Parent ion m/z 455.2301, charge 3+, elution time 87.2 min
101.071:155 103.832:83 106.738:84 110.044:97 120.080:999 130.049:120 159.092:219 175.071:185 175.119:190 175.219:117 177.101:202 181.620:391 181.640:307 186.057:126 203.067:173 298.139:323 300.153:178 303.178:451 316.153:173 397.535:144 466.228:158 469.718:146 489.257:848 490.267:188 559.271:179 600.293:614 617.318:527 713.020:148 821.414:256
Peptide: DSIVQGFQWGAR
ID confidence: 99%
Modifications: none
Precursor error: +0.3 ppm
Intensity explained: 66%
Bond coverage: 8 of 11
Labelled peaks: 101.071 [immonium Q], 120.080 [immonium F], 159.092 [immonium W], 175.071 [a2], 175.119 [y1], 203.067 [b2], 298.139 [b3-H2O], 303.178 [y3], 316.153 [b3], 489.257 [y4], 600.293 [b6], 617.318 [y5], 821.414 [y7]

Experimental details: Organism: Arabidopsis thaliana. Recorded for this sample: genotype: DCS3 overexpression (HA tag); treatment: immunoprecipitation bait DCS3 (HA tag). Proteolytic enzyme: trypsin. Fragmentation: HCD; instrument: Orbitrap Fusion.